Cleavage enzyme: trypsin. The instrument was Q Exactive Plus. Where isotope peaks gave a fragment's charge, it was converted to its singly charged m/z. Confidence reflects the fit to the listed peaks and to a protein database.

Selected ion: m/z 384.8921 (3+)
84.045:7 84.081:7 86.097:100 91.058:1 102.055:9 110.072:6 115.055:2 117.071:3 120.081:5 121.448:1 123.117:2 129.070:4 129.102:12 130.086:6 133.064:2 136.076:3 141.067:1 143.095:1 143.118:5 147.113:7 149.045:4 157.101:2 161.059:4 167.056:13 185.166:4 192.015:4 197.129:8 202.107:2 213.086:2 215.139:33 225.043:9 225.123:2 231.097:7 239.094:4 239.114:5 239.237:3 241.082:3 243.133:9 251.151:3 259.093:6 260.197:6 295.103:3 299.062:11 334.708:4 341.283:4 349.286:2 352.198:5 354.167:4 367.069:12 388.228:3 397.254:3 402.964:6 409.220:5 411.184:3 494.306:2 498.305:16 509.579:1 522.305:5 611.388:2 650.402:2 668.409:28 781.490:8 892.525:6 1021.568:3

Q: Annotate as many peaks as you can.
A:
84.045 imm(E-H2O)
84.081 imm(K-NH3)
86.097 imm(L/I)
102.055 imm(E)
110.072 imm(H)
129.102 y1-H2O
130.086 y1-NH3
147.113 y1
215.139 a2
225.123 b2-H2O
231.097 int EE-CO
239.114 int TH
241.082 int EE-H2O
243.133 b2
251.151 int HI
259.093 int EE
260.197 y2
334.708 y6^2
352.198 int LTH
354.167 b3-H2O
397.254 y3
409.220 int GLTH
498.305 y4
611.388 y5
650.402 y6-H2O
668.409 y6
781.490 y7
892.525 y8-H2O
1021.568 y9-H2O

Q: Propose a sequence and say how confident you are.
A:
1) LEELGLTHIK - 0.99

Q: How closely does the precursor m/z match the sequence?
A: The calculated m/z equals 384.8923; accordingly, the error equals -0.5 ppm.